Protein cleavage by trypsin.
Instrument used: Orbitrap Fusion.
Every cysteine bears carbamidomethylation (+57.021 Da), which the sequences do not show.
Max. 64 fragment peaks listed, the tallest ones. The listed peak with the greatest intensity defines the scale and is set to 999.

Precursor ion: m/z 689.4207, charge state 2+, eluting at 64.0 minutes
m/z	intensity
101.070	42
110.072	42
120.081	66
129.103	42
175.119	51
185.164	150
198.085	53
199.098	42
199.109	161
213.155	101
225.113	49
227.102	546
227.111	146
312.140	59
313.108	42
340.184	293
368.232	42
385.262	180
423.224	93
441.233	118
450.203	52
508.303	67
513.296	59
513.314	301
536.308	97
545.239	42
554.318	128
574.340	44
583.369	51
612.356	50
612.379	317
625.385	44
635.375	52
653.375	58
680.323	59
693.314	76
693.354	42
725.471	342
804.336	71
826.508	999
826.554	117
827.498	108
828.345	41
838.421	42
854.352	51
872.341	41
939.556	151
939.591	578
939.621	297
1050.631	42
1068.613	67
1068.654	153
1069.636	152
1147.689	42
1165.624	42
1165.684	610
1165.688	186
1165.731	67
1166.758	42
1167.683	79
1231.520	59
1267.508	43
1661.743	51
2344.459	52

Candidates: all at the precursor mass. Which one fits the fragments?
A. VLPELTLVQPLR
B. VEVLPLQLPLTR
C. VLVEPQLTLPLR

A, sequence VLPELTLVQPLR. Matches (b and y ions) = 10 for A, 1 for B and 3 for C.

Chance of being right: 99%
Assigned peaks:
826.508  y7
939.591  y8
227.102  PE internal
725.471  y6
612.379  y5
513.314  y4
340.184  LPE internal
1165.688  y10
385.262  y3
199.109  PE-CO internal
1068.654  y9
185.164  a2
554.318  PELTL internal
441.233  PELT internal
653.375  b6
635.375  b6-H2O
175.119  y1
574.340  y10-H2O^2
1050.631  y9-H2O
1147.689  y10-H2O
101.070  imm. Q
368.232  y3-NH3